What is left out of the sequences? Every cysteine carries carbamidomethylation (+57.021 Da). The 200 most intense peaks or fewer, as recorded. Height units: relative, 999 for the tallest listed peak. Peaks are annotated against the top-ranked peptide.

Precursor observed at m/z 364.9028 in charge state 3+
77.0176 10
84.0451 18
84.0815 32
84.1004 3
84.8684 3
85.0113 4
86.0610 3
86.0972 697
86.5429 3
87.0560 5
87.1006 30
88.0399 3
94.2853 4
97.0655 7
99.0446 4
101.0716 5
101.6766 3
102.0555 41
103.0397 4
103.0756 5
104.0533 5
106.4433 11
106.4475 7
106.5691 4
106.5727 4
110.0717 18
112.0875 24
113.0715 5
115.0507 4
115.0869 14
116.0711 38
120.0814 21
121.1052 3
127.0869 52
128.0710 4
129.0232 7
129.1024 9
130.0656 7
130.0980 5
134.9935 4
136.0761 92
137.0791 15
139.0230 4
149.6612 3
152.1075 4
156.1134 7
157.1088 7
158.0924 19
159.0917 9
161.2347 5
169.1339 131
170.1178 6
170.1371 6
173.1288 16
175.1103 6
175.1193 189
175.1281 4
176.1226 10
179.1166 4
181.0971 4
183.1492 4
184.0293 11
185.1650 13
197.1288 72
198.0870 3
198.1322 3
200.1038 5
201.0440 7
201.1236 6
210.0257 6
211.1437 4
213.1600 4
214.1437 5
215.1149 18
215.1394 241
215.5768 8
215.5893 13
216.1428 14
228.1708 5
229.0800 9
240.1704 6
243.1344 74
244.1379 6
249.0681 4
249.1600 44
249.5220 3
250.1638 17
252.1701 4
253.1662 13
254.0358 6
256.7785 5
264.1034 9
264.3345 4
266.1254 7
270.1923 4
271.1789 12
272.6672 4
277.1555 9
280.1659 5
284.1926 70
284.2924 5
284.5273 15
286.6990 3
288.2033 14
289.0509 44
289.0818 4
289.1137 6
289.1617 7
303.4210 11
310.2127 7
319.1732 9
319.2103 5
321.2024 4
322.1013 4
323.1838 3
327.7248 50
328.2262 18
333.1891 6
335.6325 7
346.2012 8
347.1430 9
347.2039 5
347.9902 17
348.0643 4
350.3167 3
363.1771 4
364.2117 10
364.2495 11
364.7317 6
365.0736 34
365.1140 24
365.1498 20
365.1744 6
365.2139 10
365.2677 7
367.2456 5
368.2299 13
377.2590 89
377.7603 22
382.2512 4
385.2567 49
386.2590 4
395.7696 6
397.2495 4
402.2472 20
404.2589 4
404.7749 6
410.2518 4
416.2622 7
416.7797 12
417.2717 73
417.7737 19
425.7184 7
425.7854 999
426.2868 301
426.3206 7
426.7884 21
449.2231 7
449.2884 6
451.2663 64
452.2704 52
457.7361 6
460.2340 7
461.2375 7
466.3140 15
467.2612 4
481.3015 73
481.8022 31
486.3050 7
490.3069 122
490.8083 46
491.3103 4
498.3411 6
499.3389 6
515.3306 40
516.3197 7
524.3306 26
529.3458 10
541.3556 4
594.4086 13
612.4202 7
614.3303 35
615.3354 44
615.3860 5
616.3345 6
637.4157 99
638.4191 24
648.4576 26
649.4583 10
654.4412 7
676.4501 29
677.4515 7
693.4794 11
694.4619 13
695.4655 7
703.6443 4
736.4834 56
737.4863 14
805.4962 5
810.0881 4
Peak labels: y1 = 175.1193, y2 = 288.2033, y3 = 385.2567, y4 = 541.3556, y4^2 = 271.1789, y5 = 654.4412, y5^2 = 327.7248, y6^2 = 377.2590, y7^2 = 425.7854, y7^3 = 284.1926, y8^2 = 490.3069, b2 = 243.1344, b7 = 805.4962, y1-H2O = 157.1088, y1-NH3 = 158.0924, y2-H2O = 270.1923, y3-H2O = 367.2456, y3-NH3 = 368.2299, y4-NH3 = 524.3306, y5-NH3 = 637.4157, y5-NH3^2 = 319.2103, y6-NH3 = 736.4834, y7-NH3^2 = 417.2717, y8-H2O^2 = 481.3015, a2 = 215.1394, internal PV-CO = 169.1339, internal PL-CO = 183.1492, internal VL-CO = 185.1650, internal PV = 197.1288, internal PL = 211.1437, internal VL = 213.1600, internal PVL = 310.2127, internal PVLR = 466.3140, internal PVLRPL = 676.4501, imm(E-H2O) = 84.0451, imm(L/I) = 86.0972, imm(E) = 102.0555, imm(R-NH3) = 112.0875, imm(L/I)+i = 87.1006, internal PV-CO+i = 170.1371, y1+i = 176.1226, internal PV+i = 198.1322, a2+i = 216.1428, b2+i = 244.1379, y7^3+i = 284.5273, y5^2+i = 328.2262, y6^2+i = 377.7603, y3+i = 386.2590, y7-NH3^2+i = 417.7737, y7^2+i = 426.2868, y7^2+2i = 426.7884, y8-H2O^2+i = 481.8022, y8^2+i = 490.8083, y8^2+2i = 491.3103, y5-NH3+i = 638.4191, internal PVLRPL+i = 677.4515, y6-NH3+i = 737.4863
Suggested sequence: IEPVLRPLR
Est. probability: 99%
Modified residues: none
Formula: C50H89N15O12
Precursor mass error: +4.6 ppm
Backbone bonds with an ion: 8 of 8
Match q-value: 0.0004
Source protein: DNA repair ATPase (NITINOP_1836, A0A0S4KWL3)
Residues: 155-163
Measured neutral mass: 1091.687 Da
Order not fixed by the main ion series: none

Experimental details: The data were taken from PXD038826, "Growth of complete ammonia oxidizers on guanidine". The sample derives from Candidatus Nitrospira inopinata. Cells lysed in urea/thiourea, reduced with DTT, alkylated with iodoacetamide, trypsin digested, desalted on C18 ZipTips; nanoLC-MS on Q Exactive HF, Orbitrap MS 350-1550 m/z at 120,000 resolution. Proteolysis was carried out with trypsin. For these measurements the instrument was Q Exactive HF and fragmentation was done by HCD.